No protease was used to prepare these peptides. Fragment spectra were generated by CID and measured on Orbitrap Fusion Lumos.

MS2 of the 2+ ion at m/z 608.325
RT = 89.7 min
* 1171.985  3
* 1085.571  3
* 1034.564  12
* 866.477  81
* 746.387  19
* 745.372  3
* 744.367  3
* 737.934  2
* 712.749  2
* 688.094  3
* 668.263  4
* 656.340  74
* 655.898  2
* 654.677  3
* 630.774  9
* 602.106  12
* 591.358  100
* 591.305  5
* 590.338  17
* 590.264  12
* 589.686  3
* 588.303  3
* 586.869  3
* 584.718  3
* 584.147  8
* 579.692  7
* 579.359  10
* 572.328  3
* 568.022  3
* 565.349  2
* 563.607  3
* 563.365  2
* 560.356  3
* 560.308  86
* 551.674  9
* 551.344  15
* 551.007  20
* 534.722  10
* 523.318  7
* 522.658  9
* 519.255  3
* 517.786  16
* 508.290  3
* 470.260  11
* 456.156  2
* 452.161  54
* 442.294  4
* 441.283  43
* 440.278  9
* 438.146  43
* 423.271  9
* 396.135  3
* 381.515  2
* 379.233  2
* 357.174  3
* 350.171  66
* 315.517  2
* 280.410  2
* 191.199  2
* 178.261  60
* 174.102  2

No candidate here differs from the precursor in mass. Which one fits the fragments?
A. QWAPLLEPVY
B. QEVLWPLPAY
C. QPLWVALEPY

Answer: B
Matches among the b and y ions: 1 for A, 8 for B and 1 for C.

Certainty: 99%
Ions assigned: y5 560.31, b7 866.48, b5 656.34, y3 350.17, y6 746.39, b9 1034.56, b4 470.26, b3 357.17, int(PLPA) 379.23